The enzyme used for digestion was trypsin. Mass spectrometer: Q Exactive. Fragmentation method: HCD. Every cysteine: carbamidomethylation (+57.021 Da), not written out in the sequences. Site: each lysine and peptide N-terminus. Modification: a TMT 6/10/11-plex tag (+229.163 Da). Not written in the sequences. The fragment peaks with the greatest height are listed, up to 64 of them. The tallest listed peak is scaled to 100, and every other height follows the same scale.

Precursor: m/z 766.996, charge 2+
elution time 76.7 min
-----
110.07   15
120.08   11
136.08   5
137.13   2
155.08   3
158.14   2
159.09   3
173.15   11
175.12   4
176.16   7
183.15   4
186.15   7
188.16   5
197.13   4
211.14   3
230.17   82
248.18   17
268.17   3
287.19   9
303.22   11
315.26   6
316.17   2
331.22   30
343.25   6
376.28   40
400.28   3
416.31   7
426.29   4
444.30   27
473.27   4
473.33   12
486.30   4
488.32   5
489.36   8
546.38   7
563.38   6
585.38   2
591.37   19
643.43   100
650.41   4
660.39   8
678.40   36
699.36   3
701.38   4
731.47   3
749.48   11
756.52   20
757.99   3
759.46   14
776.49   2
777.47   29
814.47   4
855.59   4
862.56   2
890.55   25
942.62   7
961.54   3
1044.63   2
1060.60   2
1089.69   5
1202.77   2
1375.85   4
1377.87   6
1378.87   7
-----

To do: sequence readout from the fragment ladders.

With m/z 766.996 and charge 2+, the precursor has a neutral mass of 1531.977 Da.

y ions in order from the C-terminus, measured from water plus a proton (19.018):
y1 376.28: +357.26 = K(+229.16)
y2 489.36: +113.08 = L/I
y3 546.38: +57.02 = G
y4 643.43: +97.05 = P
y5 756.52: +113.09 = L/I
y6 855.59: +99.07 = V
y7 942.62: +87.03 = S
y8 1089.69: +147.07 = F
y9 1202.77: +113.08 = L/I
Delta (MH+ - last y): 330.21 = T with the terminal +229.16

Reading from the N-terminal end, the b series starts at a proton (1.007):
b1 331.22: +330.21 = T with the terminal +229.16
b2 444.30: +113.08 = L/I
b3 591.37: +147.07 = F
b4 678.40: +87.03 = S
b5 777.47: +99.07 = V
b6 890.55: +113.08 = L/I
b8 1044.63: +154.08 = a mass that would fit G + P
Gap between the last b ion and the whole peptide (MH+, less water): 470.34 = a mass that would fit K(+229.16) + L/I

The assignment is TLFSVLPGLK, and calculation gives its mass as 1531.974 Da. Telling L from I takes more than these masses.

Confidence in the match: 99%
Ion assignments: 120.08 [imm(F)], 155.08 [PG internal], 183.15 [LP-CO internal], 211.14 [LP internal], 230.17 [cleaved tag], 268.17 [LPG internal], 303.22 [a1], 331.22 [b1], 376.28 [y1], 416.31 [a2], 426.29 [b2-H2O], 444.30 [b2], 489.36 [y2], 546.38 [y3], 563.38 [a3], 591.37 [b3], 643.43 [y4], 650.41 [a4], 660.39 [b4-H2O], 678.40 [b4], 749.48 [a5], 756.52 [y5], 757.99 [precursor-H2O++], 759.46 [b5-H2O], 777.47 [b5], 855.59 [y6], 862.56 [a6], 890.55 [b6], 942.62 [y7], 1044.63 [b8], 1089.69 [y8], 1202.77 [y9]